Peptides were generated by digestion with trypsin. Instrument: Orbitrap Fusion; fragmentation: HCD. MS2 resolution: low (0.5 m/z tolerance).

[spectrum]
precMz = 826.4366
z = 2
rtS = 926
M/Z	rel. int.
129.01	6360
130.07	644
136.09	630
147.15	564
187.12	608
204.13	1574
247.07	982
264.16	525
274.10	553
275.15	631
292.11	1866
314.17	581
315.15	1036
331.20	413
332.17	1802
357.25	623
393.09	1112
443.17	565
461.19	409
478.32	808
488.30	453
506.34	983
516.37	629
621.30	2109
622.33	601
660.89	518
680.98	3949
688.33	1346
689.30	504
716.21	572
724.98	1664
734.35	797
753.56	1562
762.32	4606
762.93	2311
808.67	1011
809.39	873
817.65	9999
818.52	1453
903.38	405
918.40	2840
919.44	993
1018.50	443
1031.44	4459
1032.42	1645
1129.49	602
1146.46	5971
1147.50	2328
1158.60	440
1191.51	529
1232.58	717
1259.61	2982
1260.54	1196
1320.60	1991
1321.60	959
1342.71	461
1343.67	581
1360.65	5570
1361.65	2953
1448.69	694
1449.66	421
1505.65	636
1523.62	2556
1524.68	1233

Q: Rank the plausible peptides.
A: KYTIDLTERAEQGK
How sure: 0.99

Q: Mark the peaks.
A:
y1-H2O 129.01
imm(Y) 136.09
y1 147.15
y2-NH3 187.12
y2 204.13
a2 264.16
b2-H2O 274.10
b2-NH3 275.15
b2 292.11
y3-H2O 314.17
y3-NH3 315.15
y3 332.17
b3 393.09
y4-H2O 443.17
y4 461.19
a4 478.32
b4-H2O 488.30
b4 506.34
y9^2+ 516.37
b5 621.30
b5 iso1 622.33
b11^2+ 660.89
y12^2+ 680.98
y6 688.33
y6 iso1 689.30
b12^2+ 724.98
b6 734.35
b13^2+ or y13-H2O^2+ 753.56
y13^2+ 762.32
parent-H2O^2+ 817.65
y8 918.40
y8 iso1 919.44
y9 1031.44
y9 iso1 1032.42
y10-NH3 1129.49
y10 1146.46
y10 iso1 1147.50
b10 1191.51
y11 1259.61
y11 iso1 1260.54
b11 1320.60
b11 iso1 1321.60
y12-H2O 1342.71
y12-NH3 1343.67
y12 1360.65
y12 iso1 1361.65
b12 1448.69
b12 iso1 1449.66
y13 1523.62
y13 iso1 1524.68

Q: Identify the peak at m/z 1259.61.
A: The peak at m/z 1259.61 is the ion y11, which here means the last 11 residues (IDLTERAEQGK), charge 1+.

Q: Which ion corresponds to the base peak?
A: The peak at m/z 817.65 comes from parent-H2O^2+, that is, the whole peptide after loss of water.

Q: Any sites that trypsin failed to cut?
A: Uncut after K1 and R9; total 2.